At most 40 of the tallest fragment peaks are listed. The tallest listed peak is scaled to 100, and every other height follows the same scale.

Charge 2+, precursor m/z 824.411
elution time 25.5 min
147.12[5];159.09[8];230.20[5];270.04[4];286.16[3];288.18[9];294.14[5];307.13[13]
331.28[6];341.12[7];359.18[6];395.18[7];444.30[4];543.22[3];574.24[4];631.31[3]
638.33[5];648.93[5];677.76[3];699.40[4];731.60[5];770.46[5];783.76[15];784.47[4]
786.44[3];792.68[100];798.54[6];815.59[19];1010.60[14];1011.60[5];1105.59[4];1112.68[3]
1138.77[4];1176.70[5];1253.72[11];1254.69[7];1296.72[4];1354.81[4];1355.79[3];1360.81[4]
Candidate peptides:
#1 WTALAVRPDQDTM[Oxidation]K (confidence 0.99)
Mods: oxidation on M13
Chemical formula: C71H114N20O23S
Monoisotopic mass: 1646.8086 Da
Matched intensity: 47%
Source protein: Glucanase (Ccel_0732, B8I7V4)
Residues: 464-477
Protein's organism: Ruminiclostridium cellulolyticum
Order not fixed by the main ion series: V6-R7, P8-D9
Explained peaks:
| m/z | ion |
|---|---|
| 815.59 | precursor-H2O^2 |
| 1010.60 | b_9 |
| 1253.72 | b_11 |
| 288.18 | b_2 |
| 341.12 | b_3-H2O |
| 1254.69 | b_11+i |
| 395.18 | y_3 |
| 331.28 | a_3 |
| 359.18 | b_3 |
| 798.54 | b_7 |
| 1176.70 | y_10 |
| 1011.60 | b_9+i |
| 147.12 | y_1 |
| 638.33 | y_5 |
| 770.46 | a_7 |
| 294.14 | y_2 |
| 731.60 | y_13^2 |
| 1360.81 | y_12 |
| 444.30 | a_4 |
| 270.04 | b_2-H2O |
| 1105.59 | y_9 |
| 1354.81 | b_12 |
| 1138.77 | b_10 |
| 543.22 | b_5 |
| 1355.79 | b_12+i |

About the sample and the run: Sample conditions: organism: Ruminiclostridium cellulolyticum + Desulfovibrio vulgaris + Methanospirillum hungatei + Methanosaeta concilii; strain: H10 + Hildenborough + JF-1 + GP6; material: cells (quad-culture cell pellet); medium: modified VM medium with 10 g/L cellulose. The digesting enzyme was trypsin. Fragmentation: HCD; instrument: LTQ Orbitrap Elite. Fragment tolerance: 0.5 m/z.